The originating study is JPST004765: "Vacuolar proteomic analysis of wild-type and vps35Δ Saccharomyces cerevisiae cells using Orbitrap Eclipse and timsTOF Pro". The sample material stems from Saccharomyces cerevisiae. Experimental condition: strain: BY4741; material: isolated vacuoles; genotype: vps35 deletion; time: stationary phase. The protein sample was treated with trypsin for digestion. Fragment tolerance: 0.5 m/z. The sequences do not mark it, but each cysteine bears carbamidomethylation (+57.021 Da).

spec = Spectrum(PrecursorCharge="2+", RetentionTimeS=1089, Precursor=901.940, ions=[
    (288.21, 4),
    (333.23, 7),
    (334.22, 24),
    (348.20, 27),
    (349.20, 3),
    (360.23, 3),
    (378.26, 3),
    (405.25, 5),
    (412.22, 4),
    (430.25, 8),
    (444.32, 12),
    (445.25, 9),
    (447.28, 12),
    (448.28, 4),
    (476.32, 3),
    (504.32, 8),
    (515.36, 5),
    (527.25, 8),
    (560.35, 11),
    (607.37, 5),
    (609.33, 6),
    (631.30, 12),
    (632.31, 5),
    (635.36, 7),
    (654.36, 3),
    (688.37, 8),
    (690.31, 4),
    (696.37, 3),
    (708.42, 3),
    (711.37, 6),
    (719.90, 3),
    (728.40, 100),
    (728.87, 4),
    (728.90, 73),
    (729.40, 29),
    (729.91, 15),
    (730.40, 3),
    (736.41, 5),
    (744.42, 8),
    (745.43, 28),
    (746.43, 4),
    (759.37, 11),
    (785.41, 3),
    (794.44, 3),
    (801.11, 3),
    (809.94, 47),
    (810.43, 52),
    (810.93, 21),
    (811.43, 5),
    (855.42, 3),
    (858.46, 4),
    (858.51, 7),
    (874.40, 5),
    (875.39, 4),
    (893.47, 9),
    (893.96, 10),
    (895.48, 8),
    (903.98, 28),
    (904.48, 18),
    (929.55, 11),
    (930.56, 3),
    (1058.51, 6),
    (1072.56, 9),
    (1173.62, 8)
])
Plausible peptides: {"SPYPGEQDALGQLNWK": "99%"}
Elemental formula: C81H119N21O26 | Monoisotopic mass: 1801.8635 Da | Bond coverage: 12 of 15 | Protein: Autophagy-related protein 22 (ATG22, P25568) | Position in protein: 281-296 | Species: Saccharomyces cerevisiae
Interpreted peaks:
333.23 → y2
348.20 → b3
430.25 → y3-NH3
445.25 → b4
447.28 → y3
448.28 → y3 iso1
560.35 → y4
631.30 → b6
632.31 → b6 iso1
688.37 → y5
728.40 → y13++
745.43 → y6
746.43 → y6 iso1
759.37 → b7
809.94 → y14++
858.51 → y7
874.40 → b8
929.55 → y8
930.56 → y8 iso1
1058.51 → b10